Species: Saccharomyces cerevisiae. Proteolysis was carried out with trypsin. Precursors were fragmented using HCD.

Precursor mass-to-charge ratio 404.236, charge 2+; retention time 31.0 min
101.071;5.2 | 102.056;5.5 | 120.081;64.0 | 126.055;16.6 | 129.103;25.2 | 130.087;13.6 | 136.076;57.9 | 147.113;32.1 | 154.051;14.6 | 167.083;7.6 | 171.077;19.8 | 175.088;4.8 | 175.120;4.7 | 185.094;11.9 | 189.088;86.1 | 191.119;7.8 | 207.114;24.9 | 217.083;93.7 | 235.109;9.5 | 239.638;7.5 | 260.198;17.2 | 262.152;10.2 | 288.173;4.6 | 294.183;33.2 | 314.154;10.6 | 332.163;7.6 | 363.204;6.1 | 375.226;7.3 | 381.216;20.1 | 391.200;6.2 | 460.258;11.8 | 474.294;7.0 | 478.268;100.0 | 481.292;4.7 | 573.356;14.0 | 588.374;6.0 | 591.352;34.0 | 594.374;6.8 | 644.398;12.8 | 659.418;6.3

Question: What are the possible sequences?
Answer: YAVVDLK (near certain, 99%)

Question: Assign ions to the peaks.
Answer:
129.103: y1-18
130.087: y1-17
136.076: Imm-Y
147.113: y1
207.114: a2
235.109: b2
260.198: y2
375.226: y3
474.294: y4
573.356: y5
644.398: y6

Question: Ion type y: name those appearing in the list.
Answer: y1, y2, y3, y4, y5 and y6.

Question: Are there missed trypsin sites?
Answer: None.

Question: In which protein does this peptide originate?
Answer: Mitochondrial distribution and morphology protein 32 (MDM32, Q12171), residues 443 to 449.

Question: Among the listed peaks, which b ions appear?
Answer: b2.